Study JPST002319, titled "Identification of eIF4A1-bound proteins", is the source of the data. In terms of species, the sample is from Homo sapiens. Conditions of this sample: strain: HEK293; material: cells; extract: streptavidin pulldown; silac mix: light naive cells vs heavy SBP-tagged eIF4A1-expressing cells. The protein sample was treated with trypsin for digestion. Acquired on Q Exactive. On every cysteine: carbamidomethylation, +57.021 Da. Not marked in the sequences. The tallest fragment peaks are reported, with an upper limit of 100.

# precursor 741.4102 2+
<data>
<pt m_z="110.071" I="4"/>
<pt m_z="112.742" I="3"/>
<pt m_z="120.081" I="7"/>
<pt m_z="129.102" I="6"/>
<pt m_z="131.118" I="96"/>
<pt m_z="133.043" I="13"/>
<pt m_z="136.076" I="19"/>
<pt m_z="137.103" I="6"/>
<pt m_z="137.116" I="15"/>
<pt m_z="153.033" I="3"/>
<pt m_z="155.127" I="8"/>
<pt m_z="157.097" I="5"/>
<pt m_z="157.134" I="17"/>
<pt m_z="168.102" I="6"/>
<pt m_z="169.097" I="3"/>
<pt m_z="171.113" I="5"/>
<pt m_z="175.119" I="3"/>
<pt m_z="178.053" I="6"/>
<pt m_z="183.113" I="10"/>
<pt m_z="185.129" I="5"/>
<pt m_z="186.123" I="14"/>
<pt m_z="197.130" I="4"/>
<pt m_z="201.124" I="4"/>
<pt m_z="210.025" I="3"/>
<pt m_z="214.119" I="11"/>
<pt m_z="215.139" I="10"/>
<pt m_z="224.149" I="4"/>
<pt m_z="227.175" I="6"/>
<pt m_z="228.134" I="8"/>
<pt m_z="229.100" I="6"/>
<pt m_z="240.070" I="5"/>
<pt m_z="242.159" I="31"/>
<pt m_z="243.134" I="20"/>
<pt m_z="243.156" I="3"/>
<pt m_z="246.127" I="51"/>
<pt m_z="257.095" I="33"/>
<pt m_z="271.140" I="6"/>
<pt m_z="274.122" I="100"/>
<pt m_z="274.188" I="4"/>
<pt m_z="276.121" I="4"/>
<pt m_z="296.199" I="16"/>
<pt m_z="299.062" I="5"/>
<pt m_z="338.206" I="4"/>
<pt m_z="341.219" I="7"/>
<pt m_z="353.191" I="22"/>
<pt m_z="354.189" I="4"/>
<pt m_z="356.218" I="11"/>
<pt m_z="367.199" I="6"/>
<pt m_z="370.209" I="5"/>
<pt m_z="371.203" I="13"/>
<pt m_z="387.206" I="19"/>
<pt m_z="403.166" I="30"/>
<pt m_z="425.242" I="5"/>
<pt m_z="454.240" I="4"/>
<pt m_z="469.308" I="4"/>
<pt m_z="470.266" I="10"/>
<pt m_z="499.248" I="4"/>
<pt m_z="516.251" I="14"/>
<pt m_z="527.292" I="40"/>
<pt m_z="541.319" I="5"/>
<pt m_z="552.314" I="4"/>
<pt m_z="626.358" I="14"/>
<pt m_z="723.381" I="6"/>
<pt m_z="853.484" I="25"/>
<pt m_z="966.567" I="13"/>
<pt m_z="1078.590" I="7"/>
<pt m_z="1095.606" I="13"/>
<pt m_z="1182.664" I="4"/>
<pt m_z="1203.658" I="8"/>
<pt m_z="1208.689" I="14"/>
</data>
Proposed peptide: LCLELLNVGVESK(+8) (confidence 0.99)
Mods: a heavy SILAC label on K13; Elemental formula: C58[13C]6H112N14[15N]2O21S; Share of listed intensity explained: 64%; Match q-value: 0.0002; Protein: Eukaryotic translation initiation factor 4 gamma 2 (EIF4G2, P78344); Protein's organism: Homo sapiens
Peak labels:
129.102 → internal VG-CO
133.043 → imm(C(cam))
137.116 → y1-H2O
155.127 → y1
157.097 → internal VG
186.123 → internal NV-CO
214.119 → internal NV
215.139 → internal LE-CO
224.149 → y2-H2O
227.175 → internal LL
228.134 → internal LN
242.159 → y2
243.134 → internal LE
246.127 → a2
271.140 → internal NVG
274.122 → b2
338.206 → internal LEL-H2O
341.219 → internal LLN
353.191 → y3-H2O
356.218 → internal LEL
370.209 → internal NVGV
371.203 → y3
387.206 → b3
403.166 → internal CLE
470.266 → y4
516.251 → b4
527.292 → y5
626.358 → y6
723.381 → y7-NH3
853.484 → y8
966.567 → y9
1078.590 → y10-NH3
1095.606 → y10
1208.689 → y11